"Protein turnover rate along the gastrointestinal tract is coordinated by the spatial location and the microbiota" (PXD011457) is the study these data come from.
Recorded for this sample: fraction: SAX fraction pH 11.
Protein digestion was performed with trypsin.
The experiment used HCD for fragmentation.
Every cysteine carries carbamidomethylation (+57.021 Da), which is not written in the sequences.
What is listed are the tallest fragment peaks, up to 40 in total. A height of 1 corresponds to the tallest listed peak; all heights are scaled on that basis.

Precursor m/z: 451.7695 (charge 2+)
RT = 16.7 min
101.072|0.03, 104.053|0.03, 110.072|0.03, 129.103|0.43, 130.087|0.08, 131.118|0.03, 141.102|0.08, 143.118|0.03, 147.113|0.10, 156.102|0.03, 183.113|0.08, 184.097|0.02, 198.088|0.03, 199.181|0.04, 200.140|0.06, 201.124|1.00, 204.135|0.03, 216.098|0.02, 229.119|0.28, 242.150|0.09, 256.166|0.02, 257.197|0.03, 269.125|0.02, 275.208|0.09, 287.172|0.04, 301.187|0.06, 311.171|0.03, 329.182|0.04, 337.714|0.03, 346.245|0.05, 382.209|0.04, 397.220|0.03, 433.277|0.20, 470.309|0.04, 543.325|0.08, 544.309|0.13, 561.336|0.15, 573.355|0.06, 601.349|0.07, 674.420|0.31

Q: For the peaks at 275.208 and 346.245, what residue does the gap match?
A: Between the peaks lies a gap of 71.037, matching alanine (A), for which the residue mass is 71.037.

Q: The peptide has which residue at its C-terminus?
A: Lysine, K.

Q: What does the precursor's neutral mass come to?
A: 901.524 Da, i.e. (m/z − 1.00728) × 2.

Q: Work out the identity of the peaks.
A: 101.07 (imm Q), 129.10 (y1-H2O), 130.09 (y1-NH3), 147.11 (y1), 198.09 (int(QS-H2O)), 200.14 (int(AK)), 201.12 (a2), 216.10 (int(QS)), 229.12 (b2), 242.15 (int(LQ)), 257.20 (y2-H2O), 275.21 (y2), 287.17 (int(SAK)), 311.17 (int(LQS-H2O)), 329.18 (int(LQS)), 337.71 (y6^2), 346.25 (y3), 433.28 (y4), 543.33 (y5-H2O), 544.31 (y5-NH3), 561.34 (y5), 674.42 (y6)

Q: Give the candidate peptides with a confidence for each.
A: DLLQSAKK (99%)

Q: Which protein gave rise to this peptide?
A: Amino acid transporter heavy chain SLC3A2 (Slc3a2, P10852), residues 185 to 192.

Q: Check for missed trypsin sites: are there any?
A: n = 1; after K7.